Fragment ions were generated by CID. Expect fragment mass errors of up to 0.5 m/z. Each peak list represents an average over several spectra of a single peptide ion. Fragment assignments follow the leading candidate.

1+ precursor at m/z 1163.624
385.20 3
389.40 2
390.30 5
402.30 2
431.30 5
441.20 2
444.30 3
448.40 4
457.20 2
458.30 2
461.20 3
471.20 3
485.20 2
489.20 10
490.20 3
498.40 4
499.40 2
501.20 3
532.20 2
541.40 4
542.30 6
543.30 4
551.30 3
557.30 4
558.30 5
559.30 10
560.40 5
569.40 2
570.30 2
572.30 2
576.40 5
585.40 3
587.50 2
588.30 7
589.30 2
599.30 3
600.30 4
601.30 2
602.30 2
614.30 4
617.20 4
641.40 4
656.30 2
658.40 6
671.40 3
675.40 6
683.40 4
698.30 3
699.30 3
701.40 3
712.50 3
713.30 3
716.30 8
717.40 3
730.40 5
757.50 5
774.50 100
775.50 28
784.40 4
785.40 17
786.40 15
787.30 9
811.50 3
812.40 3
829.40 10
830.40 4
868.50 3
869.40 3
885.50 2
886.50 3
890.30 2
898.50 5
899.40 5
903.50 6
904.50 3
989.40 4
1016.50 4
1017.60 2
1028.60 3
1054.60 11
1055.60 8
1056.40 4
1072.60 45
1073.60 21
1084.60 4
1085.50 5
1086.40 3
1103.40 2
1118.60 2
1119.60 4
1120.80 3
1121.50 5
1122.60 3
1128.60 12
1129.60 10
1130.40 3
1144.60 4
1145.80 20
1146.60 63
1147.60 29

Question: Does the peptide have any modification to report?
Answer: Modified: yes (carbamidomethylation on C8).

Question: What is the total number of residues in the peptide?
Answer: 9 residues long.

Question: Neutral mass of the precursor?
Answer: 1162.617 Da = 1 × (m/z − 1.00728).

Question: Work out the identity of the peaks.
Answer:
  774.50 y6
  489.20 b4
  829.40 b7
  559.30 y4-NH3
  1145.80 precursor-H2O
  1146.60 precursor-NH3
  490.20 b4 M+1
  560.40 y4-NH3 M+1
  775.50 y6 M+1
  830.40 b7 M+1

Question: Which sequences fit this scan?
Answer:
#1 FLEVVQLC(+57.02)R - almost certain, 99%

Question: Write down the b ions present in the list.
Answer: b4 and b7.

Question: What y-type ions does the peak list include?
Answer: y6.

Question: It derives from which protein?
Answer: Vitellogenin-2 (VTG2, P02845), residues 333 to 341.

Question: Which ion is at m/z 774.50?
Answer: Peak m/z 774.50 -> y6: the last 6 residues (VVQLCR), charge 1+.